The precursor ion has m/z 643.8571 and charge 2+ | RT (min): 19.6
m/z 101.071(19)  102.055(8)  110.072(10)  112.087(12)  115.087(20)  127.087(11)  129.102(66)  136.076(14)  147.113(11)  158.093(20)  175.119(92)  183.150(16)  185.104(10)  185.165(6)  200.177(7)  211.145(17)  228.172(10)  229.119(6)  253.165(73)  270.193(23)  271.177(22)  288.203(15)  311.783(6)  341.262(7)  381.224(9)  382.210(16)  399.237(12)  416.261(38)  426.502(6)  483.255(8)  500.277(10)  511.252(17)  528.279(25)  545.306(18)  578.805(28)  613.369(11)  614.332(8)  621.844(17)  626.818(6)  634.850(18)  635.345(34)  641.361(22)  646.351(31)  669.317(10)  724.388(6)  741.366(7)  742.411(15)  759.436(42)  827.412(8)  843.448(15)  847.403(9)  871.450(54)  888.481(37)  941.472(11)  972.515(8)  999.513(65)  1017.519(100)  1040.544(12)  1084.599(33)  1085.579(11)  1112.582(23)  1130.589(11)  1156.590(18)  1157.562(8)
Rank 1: LREEITEQIR (confidence 99%)
Theoretical neutral mass: 1285.6990 Da | Intensity explained: 71% | Backbone bonds with an ion: 8 of 9 | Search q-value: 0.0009 | Protein's organism: Pseudoramibacter alactolyticus
Identified fragments:
m/z 101.071(19)(Q immonium)  102.055(8)(E immonium)  110.072(10)(none)  112.087(12)(R-NH3 immonium)  115.087(20)(none)  127.087(11)(none)  129.102(66)(none)  136.076(14)(none)  147.113(11)(none)  158.093(20)(y1-NH3)  175.119(92)(y1)  183.150(16)(none)  185.104(10)(none)  185.165(6)(none)  200.177(7)(none)  211.145(17)(none)  228.172(10)(none)  229.119(6)(none)  253.165(73)(b2-NH3)  270.193(23)(b2)  271.177(22)(y2-NH3)  288.203(15)(y2)  311.783(6)(none)  341.262(7)(none)  381.224(9)(b3-H2O)  382.210(16)(b3-NH3)  399.237(12)(b3)  416.261(38)(y3)  426.502(6)(none)  483.255(8)(none)  500.277(10)(none)  511.252(17)(b4-NH3)  528.279(25)(b4)  545.306(18)(y4)  578.805(28)(y9-NH3(2+))  613.369(11)(a5)  614.332(8)(none)  621.844(17)(none)  626.818(6)(none)  634.850(18)(prec-H2O(2+))  635.345(34)(prec-NH3(2+))  641.361(22)(b5)  646.351(31)(y5)  669.317(10)(none)  724.388(6)(none)  741.366(7)(none)  742.411(15)(b6)  759.436(42)(y6)  827.412(8)(none)  843.448(15)(none)  847.403(9)(none)  871.450(54)(b7)  888.481(37)(y7)  941.472(11)(none)  972.515(8)(none)  999.513(65)(b8)  1017.519(100)(y8)  1040.544(12)(none)  1084.599(33)(a9)  1085.579(11)(none)  1112.582(23)(b9)  1130.589(11)(none)  1156.590(18)(y9-NH3)  1157.562(8)(none)

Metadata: Species in the dataset: Anaerostipes caccae and Pseudoramibacter alactolyticus. Cleaved with trypsin. Mass spectrometer Q Exactive, fragmentation HCD.